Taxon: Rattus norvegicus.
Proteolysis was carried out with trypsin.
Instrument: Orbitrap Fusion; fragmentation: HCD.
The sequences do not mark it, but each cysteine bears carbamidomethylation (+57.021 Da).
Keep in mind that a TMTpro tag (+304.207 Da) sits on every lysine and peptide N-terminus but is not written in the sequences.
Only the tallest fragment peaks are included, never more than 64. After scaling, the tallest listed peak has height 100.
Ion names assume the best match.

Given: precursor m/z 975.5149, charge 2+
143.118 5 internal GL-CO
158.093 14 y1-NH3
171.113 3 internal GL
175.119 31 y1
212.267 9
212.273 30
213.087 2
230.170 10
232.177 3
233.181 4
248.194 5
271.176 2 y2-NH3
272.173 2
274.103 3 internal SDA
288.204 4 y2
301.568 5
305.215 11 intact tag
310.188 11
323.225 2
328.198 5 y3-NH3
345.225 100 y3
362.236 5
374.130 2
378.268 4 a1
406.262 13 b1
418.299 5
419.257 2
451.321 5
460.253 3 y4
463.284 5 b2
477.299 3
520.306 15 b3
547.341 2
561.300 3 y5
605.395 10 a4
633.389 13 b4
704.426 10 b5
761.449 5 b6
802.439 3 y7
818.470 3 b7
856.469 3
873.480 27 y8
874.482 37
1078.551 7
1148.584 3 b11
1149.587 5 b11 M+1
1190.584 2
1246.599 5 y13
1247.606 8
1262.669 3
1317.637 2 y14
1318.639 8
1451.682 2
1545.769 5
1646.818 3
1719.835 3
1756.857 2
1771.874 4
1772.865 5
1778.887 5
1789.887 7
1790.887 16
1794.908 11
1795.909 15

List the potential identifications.
TGGLAGGGSDALQTDGLR
Est. probability: 99%

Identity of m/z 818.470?
m/z 818.470 is b7: the first 7 residues (TGGLAGG), charge 1+.

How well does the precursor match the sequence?
+0.7 ppm, based on a calculated m/z of 975.5142.

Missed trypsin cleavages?
None.